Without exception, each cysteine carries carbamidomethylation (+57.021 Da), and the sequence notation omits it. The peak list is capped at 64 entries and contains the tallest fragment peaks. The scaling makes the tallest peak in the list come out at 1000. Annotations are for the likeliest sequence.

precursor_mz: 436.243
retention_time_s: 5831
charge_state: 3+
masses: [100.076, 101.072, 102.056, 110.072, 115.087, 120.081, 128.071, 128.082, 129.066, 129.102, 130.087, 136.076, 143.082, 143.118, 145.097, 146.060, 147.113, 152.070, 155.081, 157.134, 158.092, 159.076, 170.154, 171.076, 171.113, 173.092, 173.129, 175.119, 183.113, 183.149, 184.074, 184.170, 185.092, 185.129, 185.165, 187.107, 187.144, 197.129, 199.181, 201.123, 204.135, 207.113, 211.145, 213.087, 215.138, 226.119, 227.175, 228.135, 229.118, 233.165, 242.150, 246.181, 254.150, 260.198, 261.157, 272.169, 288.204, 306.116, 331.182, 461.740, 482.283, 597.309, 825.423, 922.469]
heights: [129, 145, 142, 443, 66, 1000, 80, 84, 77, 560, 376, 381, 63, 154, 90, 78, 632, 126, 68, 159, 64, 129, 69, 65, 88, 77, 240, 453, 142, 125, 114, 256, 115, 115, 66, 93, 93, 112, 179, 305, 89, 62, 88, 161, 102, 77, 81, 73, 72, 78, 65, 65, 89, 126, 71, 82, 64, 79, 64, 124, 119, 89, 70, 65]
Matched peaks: 110.072: H immonium, 158.092: y1-NH3+, 173.129: a2+, 175.119: y1+, 183.113: b2-H2O+, 201.123: b2+, 254.150: b3-H2O+, 461.740: y8++, 482.283: y4+, 597.309: y5+, 922.469: y8+
Shortlist:
1. LSALPDIDGIHR	90%
Mods: none; Protein: Kinesin motor domain-containing protein (CELE_T28C6.7, X5M5W2)

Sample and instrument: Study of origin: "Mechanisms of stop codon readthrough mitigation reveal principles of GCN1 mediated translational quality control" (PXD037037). Species in the dataset: Caenorhabditis elegans and Homo sapiens. Protease used: trypsin. Fragment spectra were generated by HCD and measured on Q Exactive HF.